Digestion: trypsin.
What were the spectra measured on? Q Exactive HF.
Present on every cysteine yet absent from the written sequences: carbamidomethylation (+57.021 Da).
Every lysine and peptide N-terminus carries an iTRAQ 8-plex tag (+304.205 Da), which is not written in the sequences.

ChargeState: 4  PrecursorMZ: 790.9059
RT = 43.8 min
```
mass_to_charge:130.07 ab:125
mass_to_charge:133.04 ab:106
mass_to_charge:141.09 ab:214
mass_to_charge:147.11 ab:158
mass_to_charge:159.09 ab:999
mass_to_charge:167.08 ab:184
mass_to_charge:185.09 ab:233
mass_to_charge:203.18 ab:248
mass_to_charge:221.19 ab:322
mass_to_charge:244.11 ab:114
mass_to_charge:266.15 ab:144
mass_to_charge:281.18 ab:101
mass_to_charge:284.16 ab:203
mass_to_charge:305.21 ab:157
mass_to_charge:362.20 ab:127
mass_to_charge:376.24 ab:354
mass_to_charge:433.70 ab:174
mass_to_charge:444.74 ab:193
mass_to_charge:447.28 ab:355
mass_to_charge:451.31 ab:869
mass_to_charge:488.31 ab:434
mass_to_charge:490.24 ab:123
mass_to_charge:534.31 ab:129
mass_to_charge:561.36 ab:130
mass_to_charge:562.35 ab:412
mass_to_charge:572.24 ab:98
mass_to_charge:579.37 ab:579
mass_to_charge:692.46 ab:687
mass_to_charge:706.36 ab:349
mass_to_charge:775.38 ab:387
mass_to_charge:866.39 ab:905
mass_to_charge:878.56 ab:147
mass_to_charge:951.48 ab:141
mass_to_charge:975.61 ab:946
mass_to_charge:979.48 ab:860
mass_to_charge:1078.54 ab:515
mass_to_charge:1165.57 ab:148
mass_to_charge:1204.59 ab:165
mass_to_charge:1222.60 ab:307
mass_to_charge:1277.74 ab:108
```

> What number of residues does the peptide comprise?
Its length is 26 residues.

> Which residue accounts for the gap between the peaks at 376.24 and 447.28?
The gap equals 71.04 and corresponds to alanine (A), which has a residue mass of 71.04.

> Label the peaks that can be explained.
451.31  y1 +K
579.37  y2 +Q
692.46  y3 +L
878.56  y5 +SV
975.61  y6 +P
488.31  y6++
1277.74  y10
376.24  b1 +A
447.28  b2 +A
534.31  b3 +S
706.36  b5 +GD
866.39  b6 +C
979.48  b7 +I
1078.54  b8 +V
1165.57  b9 +S
1222.60  b10 +G
561.36  y2-H2O
562.35  y2-NH3
1204.59  b10-H2O
951.48  a7
167.08  int PS-H2O
185.09  int PS
244.11  int GW
266.15  int PSV-H2O
284.16  int PSV
133.04  imm C(cam)
159.09  imm W

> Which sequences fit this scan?
AASGDCIVSGWGTTSEGGSTPSVLQK (very strong)

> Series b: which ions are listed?
b1, b2, b3, b5, b6, b7, b8, b9 and b10.

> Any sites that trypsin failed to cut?
The peptide contains none.

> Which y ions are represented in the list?
y1, y2, y3, y5, y6 and y10.